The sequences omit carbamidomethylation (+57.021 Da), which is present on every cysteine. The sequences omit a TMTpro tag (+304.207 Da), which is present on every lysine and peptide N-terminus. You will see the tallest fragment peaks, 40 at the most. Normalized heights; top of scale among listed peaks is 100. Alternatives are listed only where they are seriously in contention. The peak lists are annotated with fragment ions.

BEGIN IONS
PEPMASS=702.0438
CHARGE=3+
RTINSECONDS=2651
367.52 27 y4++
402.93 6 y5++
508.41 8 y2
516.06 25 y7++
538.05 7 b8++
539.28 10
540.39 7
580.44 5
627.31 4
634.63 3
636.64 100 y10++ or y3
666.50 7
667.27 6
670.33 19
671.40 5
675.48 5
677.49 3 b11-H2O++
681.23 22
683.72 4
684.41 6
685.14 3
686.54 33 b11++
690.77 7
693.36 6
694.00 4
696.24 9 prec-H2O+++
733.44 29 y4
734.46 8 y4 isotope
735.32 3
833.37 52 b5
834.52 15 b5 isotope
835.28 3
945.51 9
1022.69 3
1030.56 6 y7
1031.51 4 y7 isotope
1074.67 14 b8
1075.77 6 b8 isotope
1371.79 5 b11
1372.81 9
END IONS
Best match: VNDAEPGSPEAPQGK
Confidence: very likely
Elemental formula: C78[13C]14H148N20[15N]4O31 | Precursor error: +0.1 ppm | Bond coverage: 5 of 14 | Protein match: ATP-dependent RNA helicase DDX51 (DDX51, Q8N8A6) | Location: 76-90 | Protein's organism: Homo sapiens | Observed mass: 2103.110 Da

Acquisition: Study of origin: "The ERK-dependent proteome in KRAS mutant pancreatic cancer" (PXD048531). Origin (species): Homo sapiens. Sample details: material: cultured cells; health: pancreatic ductal adenocarcinoma (KRAS mutant); extract: total peptides (global proteome); multiplexed conditions: SCH772984 1 uM vs vehicle (DMSO), 1 h and 24 h; fraction: 8. Cleavage enzyme: trypsin. Instrument: Orbitrap Fusion Lumos (fragmentation by CID). Expect fragment mass errors of up to 0.5 m/z.